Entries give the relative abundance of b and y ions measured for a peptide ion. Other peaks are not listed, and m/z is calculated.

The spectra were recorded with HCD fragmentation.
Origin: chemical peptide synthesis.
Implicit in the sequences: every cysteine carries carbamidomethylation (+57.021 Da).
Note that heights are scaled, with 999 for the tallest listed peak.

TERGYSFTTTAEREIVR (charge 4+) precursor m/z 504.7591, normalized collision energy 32
175.119 150 y1
274.187 20 y2
304.145 10 b5²⁺
336.711 80 y5²⁺
347.661 40 b6²⁺
387.199 30 b3
387.271 30 y3
401.233 40 y6²⁺
421.196 10 b7²⁺
436.751 230 y7²⁺
444.220 20 b4
471.719 40 b8²⁺
487.275 639 y8²⁺
537.799 999 y9²⁺
588.323 989 y10²⁺
595.980 30 y15³⁺
607.283 110 b5
608.286 40 b11²⁺
638.994 30 y16³⁺
661.857 150 y11²⁺
694.315 240 b6
705.373 50 y12²⁺
841.384 110 b7
942.432 20 b8

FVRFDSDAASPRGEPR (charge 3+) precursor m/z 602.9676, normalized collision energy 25
175.119 30 y1
272.172 859 y2
403.245 10 b3
469.722 10 b8²⁺
470.752 430 y9²⁺
571.781 70 y11²⁺
665.341 40 b5
702.829 40 y13²⁺
703.844 20 b13²⁺
768.365 999 b14²⁺
867.400 150 b7
1009.474 10 b9

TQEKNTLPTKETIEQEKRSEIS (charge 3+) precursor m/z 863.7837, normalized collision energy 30
230.114 866 b2
359.156 400 b3
591.310 200 y5
601.294 200 b5
635.836 133 b11²⁺
686.359 133 b12²⁺
702.342 133 b6
719.405 333 y6
724.865 133 y12²⁺
788.912 133 y13²⁺
815.426 466 b7
848.447 200 y7
871.452 67 b15²⁺
887.963 999 y15²⁺
935.973 67 b16²⁺
944.505 266 y16²⁺
976.506 333 y8
995.029 333 y17²⁺
1000.021 133 b17²⁺
1013.526 67 b9
1052.050 666 y18²⁺
1105.548 400 y9
1116.098 400 y19²⁺
1180.619 466 y20²⁺
1218.632 266 y10
1319.680 200 y11
1448.723 133 y12

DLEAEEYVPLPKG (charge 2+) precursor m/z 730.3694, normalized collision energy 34
204.134 100 y2
229.118 420 b2
301.187 999 y3
358.161 260 b3
414.271 50 y4
429.198 90 b4
511.324 709 y5
558.241 50 b5
610.392 120 y6
687.283 50 b6
773.456 80 y7
850.346 20 b7
902.498 110 y8
1031.541 100 y9
1102.578 120 y10
1231.620 40 y11

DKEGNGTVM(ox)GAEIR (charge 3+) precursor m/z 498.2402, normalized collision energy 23
175.119 60 y1
244.129 70 b2
244.645 10 y4²⁺
273.156 20 y5²⁺
288.203 110 y2
346.673 470 y6²⁺
351.656 80 b7²⁺
373.172 30 b3
396.208 250 y7²⁺
401.190 30 b8²⁺
417.246 150 y3
430.193 10 b4
446.731 20 y8²⁺
474.708 90 b9²⁺
488.283 120 y4
503.219 20 b10²⁺
544.236 40 b5
545.304 999 y5
560.774 20 y11²⁺
601.258 40 b6
625.296 20 y12²⁺
692.340 709 y6
702.305 210 b7
791.408 70 y7
801.374 150 b8

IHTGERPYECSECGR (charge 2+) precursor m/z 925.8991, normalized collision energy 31
175.119 240 y1
232.140 240 y2
251.150 999 b2
352.198 330 b3
392.171 959 y3
521.214 140 y4
538.262 270 b5
657.272 699 y10²⁺
694.363 609 b6
750.304 200 y12²⁺
768.276 539 y6
800.828 210 y13²⁺
1083.522 460 b9
1157.435 989 y9
1459.627 480 b12

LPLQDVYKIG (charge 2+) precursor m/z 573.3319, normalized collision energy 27
189.123 280 y2
211.144 200 b2
317.218 110 y3
324.228 70 b3
452.287 80 b4
468.263 50 y8²⁺
479.274 250 b8²⁺
480.282 80 y4
516.790 999 y9²⁺
535.816 360 b9²⁺
567.314 80 b5
579.350 60 y5
666.382 180 b6
694.377 150 y6
822.436 170 y7
829.445 380 b7
935.520 240 y8
957.540 430 b8
1032.572 140 y9